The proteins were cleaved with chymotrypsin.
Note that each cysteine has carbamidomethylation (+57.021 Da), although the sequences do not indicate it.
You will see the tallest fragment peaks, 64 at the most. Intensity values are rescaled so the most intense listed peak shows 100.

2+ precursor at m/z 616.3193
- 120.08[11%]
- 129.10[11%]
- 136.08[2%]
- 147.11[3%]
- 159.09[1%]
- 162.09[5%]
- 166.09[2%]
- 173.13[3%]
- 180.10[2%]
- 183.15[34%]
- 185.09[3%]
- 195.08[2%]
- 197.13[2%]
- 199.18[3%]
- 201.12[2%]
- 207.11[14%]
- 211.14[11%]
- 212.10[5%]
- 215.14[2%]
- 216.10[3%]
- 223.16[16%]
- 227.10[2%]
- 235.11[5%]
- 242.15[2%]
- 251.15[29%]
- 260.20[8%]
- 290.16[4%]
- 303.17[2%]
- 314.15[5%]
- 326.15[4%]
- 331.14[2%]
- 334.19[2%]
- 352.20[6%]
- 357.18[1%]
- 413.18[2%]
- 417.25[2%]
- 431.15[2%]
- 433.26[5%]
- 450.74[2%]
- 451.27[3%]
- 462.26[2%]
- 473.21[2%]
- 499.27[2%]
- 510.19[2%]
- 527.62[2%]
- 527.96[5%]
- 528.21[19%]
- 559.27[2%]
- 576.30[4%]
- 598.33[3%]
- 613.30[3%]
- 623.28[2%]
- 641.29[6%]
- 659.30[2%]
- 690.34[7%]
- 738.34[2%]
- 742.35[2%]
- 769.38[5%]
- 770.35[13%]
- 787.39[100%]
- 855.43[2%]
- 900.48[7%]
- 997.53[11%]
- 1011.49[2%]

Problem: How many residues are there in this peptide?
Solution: Residue count: 11.

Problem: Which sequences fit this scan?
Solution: FSPLPNNSDLK
Conf.: 0.99
Alternatives: none

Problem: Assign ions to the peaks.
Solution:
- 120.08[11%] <imm. F>
- 129.10[11%] <y1-H2O>
- 136.08[2%] <?>
- 147.11[3%] <y1>
- 159.09[1%] <?>
- 162.09[5%] <?>
- 166.09[2%] <?>
- 173.13[3%] <?>
- 180.10[2%] <?>
- 183.15[34%] <internal PL-CO>
- 185.09[3%] <internal SP>
- 195.08[2%] <?>
- 197.13[2%] <?>
- 199.18[3%] <?>
- 201.12[2%] <?>
- 207.11[14%] <a2>
- 211.14[11%] <internal PL>
- 212.10[5%] <internal PN>
- 215.14[2%] <?>
- 216.10[3%] <?>
- 223.16[16%] <?>
- 227.10[2%] <?>
- 235.11[5%] <b2>
- 242.15[2%] <?>
- 251.15[29%] <?>
- 260.20[8%] <y2>
- 290.16[4%] <?>
- 303.17[2%] <?>
- 314.15[5%] <b3-H2O>
- 326.15[4%] <internal PNN>
- 331.14[2%] <?>
- 334.19[2%] <?>
- 352.20[6%] <?>
- 357.18[1%] <?>
- 413.18[2%] <internal PNNS>
- 417.25[2%] <?>
- 431.15[2%] <internal NNSD>
- 433.26[5%] <?>
- 450.74[2%] <y8++>
- 451.27[3%] <?>
- 462.26[2%] <y4>
- 473.21[2%] <?>
- 499.27[2%] <y9++>
- 510.19[2%] <?>
- 527.62[2%] <?>
- 527.96[5%] <?>
- 528.21[19%] <internal PNNSD>
- 559.27[2%] <y5-NH3>
- 576.30[4%] <y5>
- 598.33[3%] <?>
- 613.30[3%] <?>
- 623.28[2%] <?>
- 641.29[6%] <internal PNNSDL>
- 659.30[2%] <?>
- 690.34[7%] <y6>
- 738.34[2%] <?>
- 742.35[2%] <?>
- 769.38[5%] <y7-H2O>
- 770.35[13%] <?>
- 787.39[100%] <y7>
- 855.43[2%] <?>
- 900.48[7%] <y8>
- 997.53[11%] <y9>
- 1011.49[2%] <?>

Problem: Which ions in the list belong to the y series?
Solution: y1, y2, y4, y5, y6, y7, y8 and y9.

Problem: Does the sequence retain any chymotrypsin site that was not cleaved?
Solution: Uncut after F1 and L10; total 2.

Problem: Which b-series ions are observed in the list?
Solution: b2.